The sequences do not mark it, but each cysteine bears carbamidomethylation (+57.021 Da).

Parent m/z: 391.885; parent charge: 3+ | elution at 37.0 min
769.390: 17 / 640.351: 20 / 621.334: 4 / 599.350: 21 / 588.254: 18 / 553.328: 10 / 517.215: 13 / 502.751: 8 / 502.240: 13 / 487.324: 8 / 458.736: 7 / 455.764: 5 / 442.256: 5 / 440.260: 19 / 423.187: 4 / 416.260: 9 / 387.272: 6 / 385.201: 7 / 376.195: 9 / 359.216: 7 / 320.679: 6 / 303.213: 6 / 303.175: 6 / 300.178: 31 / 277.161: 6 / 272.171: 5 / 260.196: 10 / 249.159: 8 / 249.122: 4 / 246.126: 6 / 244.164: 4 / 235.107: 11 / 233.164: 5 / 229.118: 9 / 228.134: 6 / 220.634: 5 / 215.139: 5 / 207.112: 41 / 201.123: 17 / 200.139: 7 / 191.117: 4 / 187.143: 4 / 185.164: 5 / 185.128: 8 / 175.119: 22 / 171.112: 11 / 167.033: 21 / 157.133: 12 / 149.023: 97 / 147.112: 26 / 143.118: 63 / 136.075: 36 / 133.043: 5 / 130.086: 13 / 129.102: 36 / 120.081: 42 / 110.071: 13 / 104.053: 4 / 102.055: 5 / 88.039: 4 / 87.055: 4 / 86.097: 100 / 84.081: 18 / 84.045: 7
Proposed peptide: NRMDAVNIIK (confidence 99%)
Chemical formula: C49H88N16O15S
Calculated monoisotopic mass: 1172.6336 Da
Bond coverage: 6 of 9
Source protein: Large ribosomal subunit protein uL23 N-terminal domain-containing protein (100119686, A0A7M7M2D1)
Residues: 160-169
Taxon: Nasonia vitripennis
Precursor neutral mass: 1172.633 Da
Order not shown by the fragments: N1-D4
Ion assignments:
86.097 → imm(L/I)
129.102 → y1-H2O
147.112 → y1
84.081 → imm(K-NH3)
588.254 → b5
517.215 → b4
130.086 → y1-NH3
260.196 → y2
487.324 → y4
88.039 → imm(D)
87.055 → a1
104.053 → imm(M)
244.164 → y4++
187.143 → y3++

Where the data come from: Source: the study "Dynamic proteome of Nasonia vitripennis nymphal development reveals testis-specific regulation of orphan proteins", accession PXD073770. The sample comes from Nasonia vitripennis. Proteins were cut into peptides with trypsin. Instrument = Q Exactive HF.